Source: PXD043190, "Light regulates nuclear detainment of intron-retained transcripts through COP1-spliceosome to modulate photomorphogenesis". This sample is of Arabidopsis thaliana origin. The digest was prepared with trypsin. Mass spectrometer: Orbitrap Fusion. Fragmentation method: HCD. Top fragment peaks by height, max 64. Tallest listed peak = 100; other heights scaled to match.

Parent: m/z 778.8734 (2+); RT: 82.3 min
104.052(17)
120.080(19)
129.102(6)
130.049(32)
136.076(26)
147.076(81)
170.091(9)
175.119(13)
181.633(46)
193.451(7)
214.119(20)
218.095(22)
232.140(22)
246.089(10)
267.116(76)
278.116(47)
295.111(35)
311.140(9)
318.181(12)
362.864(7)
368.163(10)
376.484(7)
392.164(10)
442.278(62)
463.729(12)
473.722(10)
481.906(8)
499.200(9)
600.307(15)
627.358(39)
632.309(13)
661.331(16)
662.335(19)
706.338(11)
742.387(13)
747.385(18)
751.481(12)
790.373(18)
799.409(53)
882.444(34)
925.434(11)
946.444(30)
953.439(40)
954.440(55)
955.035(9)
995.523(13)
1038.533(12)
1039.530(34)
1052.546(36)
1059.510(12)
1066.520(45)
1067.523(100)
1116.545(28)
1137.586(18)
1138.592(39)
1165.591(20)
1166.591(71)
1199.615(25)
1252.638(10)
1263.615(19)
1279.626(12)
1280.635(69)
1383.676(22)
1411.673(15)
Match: IFREDEYLVNMQ, probability 99%
PTMs: none; Chemical formula: C69H105N17O22S; Error: -1.2 ppm; Matched intensity: 23%; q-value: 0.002; Measured neutral mass: 1555.732 Da; Order not shown by the fragments: I1-D5
Peak identities: 104.052: imm(M), 120.080: imm(F), 130.049: y1-NH3+, 136.076: imm(Y), 147.076: y1+, 278.116: y2+, 392.164: y3+, 661.331: b5+, 790.373: b6+, 953.439: b7+, 1066.520: b8+, 1165.591: b9+, 1279.626: b10+